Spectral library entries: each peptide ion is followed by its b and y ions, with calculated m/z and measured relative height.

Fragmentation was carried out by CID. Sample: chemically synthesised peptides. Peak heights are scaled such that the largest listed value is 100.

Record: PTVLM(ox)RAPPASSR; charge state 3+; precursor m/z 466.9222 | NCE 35
BEGIN PEAKS
pic 199.108 intensité 7 (b2)
pic 259.140 intensité 2 (y5²⁺)
pic 298.176 intensité 3 (b3)
pic 307.666 intensité 15 (y6²⁺)
pic 357.702 intensité 5 (b6²⁺)
pic 393.221 intensité 31 (b7²⁺)
pic 411.260 intensité 2 (b4)
pic 420.220 intensité 3 (y4)
pic 421.236 intensité 4 (y8²⁺)
pic 441.747 intensité 12 (b8²⁺)
pic 494.753 intensité 9 (y9²⁺)
pic 517.273 intensité 22 (y5)
pic 551.295 intensité 20 (y10²⁺)
pic 569.308 intensité 10 (b11²⁺)
pic 600.830 intensité 100 (y11²⁺)
pic 614.326 intensité 26 (y6)
pic 651.353 intensité 67 (y12²⁺)
pic 685.363 intensité 2 (y7)
pic 785.434 intensité 7 (b7)
END PEAKS

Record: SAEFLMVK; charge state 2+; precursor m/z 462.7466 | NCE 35
BEGIN PEAKS
pic 147.113 intensité 5 (y1)
pic 159.076 intensité 25 (b2)
pic 245.657 intensité 1 (y4²⁺)
pic 246.181 intensité 11 (y2)
pic 288.119 intensité 13 (b3)
pic 377.222 intensité 15 (y3)
pic 383.712 intensité 6 (y6²⁺)
pic 419.231 intensité 6 (y7²⁺)
pic 435.187 intensité 14 (b4)
pic 490.306 intensité 12 (y4)
pic 548.271 intensité 8 (b5)
pic 637.374 intensité 45 (y5)
pic 679.312 intensité 7 (b6)
pic 766.417 intensité 100 (y6)
pic 778.380 intensité 12 (b7)
pic 837.454 intensité 2 (y7)
END PEAKS

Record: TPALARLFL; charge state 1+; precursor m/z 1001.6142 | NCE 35
BEGIN PEAKS
pic 383.229 intensité 6 (b4)
pic 392.254 intensité 3 (y3)
pic 454.266 intensité 9 (b5)
pic 548.355 intensité 11 (y4)
pic 610.367 intensité 48 (b6)
pic 619.393 intensité 16 (y5)
pic 723.451 intensité 21 (b7)
pic 732.477 intensité 15 (y6)
pic 803.514 intensité 37 (y7)
pic 870.520 intensité 100 (b8)
pic 900.567 intensité 22 (y8)
END PEAKS

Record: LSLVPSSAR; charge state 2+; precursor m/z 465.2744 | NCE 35
BEGIN PEAKS
pic 201.123 intensité 6 (b2)
pic 259.140 intensité 4 (y5²⁺)
pic 314.207 intensité 11 (b3)
pic 365.216 intensité 3 (y7²⁺)
pic 413.276 intensité 69 (b4)
pic 420.220 intensité 1 (y4)
pic 517.273 intensité 100 (y5)
pic 616.341 intensité 16 (y6)
pic 729.425 intensité 18 (y7)
pic 816.457 intensité 2 (y8)
END PEAKS

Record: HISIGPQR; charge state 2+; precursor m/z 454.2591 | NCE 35
BEGIN PEAKS
pic 175.119 intensité 2 (y1)
pic 251.150 intensité 38 (b2)
pic 338.182 intensité 2 (b3)
pic 400.230 intensité 3 (y3)
pic 508.288 intensité 2 (b5)
pic 570.336 intensité 6 (y5)
pic 657.368 intensité 100 (y6)
pic 733.399 intensité 1 (b7)
pic 770.452 intensité 13 (y7)
END PEAKS

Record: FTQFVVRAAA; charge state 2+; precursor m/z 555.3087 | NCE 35
BEGIN PEAKS
pic 232.129 intensité 2 (y3)
pic 249.123 intensité 3 (b2)
pic 377.182 intensité 5 (b3)
pic 388.230 intensité 17 (y4)
pic 431.251 intensité 16 (y8²⁺)
pic 439.748 intensité 7 (b7²⁺)
pic 475.266 intensité 31 (b8²⁺)
pic 481.775 intensité 4 (y9²⁺)
pic 487.299 intensité 26 (y5)
pic 510.785 intensité 100 (b9²⁺)
pic 524.250 intensité 10 (b4)
pic 586.367 intensité 14 (y6)
pic 623.319 intensité 11 (b5)
pic 722.387 intensité 9 (b6)
pic 733.436 intensité 23 (y7)
pic 861.494 intensité 9 (y8)
pic 878.488 intensité 9 (b7)
pic 949.525 intensité 7 (b8)
END PEAKS

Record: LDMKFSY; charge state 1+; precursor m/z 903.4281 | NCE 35
BEGIN PEAKS
pic 360.159 intensité 7 (b3)
pic 416.182 intensité 3 (y3)
pic 488.254 intensité 27 (b4)
pic 544.277 intensité 13 (y4)
pic 635.322 intensité 98 (b5)
pic 675.317 intensité 100 (y5)
pic 722.354 intensité 77 (b6)
pic 790.344 intensité 3 (y6)
END PEAKS

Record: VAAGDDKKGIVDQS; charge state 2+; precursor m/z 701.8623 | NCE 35
BEGIN PEAKS
pic 234.108 intensité 8 (y2)
pic 242.150 intensité 2 (b3)
pic 299.171 intensité 3 (b4)
pic 349.135 intensité 5 (y3)
pic 414.198 intensité 8 (b5)
pic 448.204 intensité 5 (y4)
pic 478.264 intensité 3 (b10²⁺)
pic 495.267 intensité 6 (y9²⁺)
pic 527.798 intensité 16 (b11²⁺)
pic 529.225 intensité 19 (b6)
pic 561.288 intensité 5 (y5)
pic 581.291 intensité 11 (y11²⁺)
pic 585.312 intensité 65 (b12²⁺)
pic 616.810 intensité 100 (y12²⁺)
pic 618.309 intensité 16 (y6)
pic 649.341 intensité 19 (b13²⁺)
pic 652.328 intensité 30 (y13²⁺)
pic 657.320 intensité 92 (b7)
pic 746.404 intensité 10 (y7)
pic 785.415 intensité 16 (b8)
pic 842.437 intensité 5 (b9)
pic 874.499 intensité 24 (y8)
pic 955.521 intensité 30 (b10)
pic 989.526 intensité 11 (y9)
pic 1054.589 intensité 38 (b11)
pic 1104.553 intensité 5 (y10)
pic 1161.575 intensité 10 (y11)
pic 1169.616 intensité 40 (b12)
pic 1232.612 intensité 6 (y12)
END PEAKS

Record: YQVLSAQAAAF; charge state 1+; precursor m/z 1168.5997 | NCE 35
BEGIN PEAKS
pic 391.198 intensité 2 (b3)
pic 504.282 intensité 2 (b4)
pic 507.256 intensité 3 (y5)
pic 578.293 intensité 2 (y6)
pic 662.351 intensité 4 (b6)
pic 665.325 intensité 2 (y7)
pic 778.409 intensité 3 (y8)
pic 790.409 intensité 8 (b7)
pic 861.446 intensité 21 (b8)
pic 877.478 intensité 3 (y9)
pic 932.484 intensité 49 (b9)
pic 1003.521 intensité 100 (b10)
pic 1005.536 intensité 1 (y10)
END PEAKS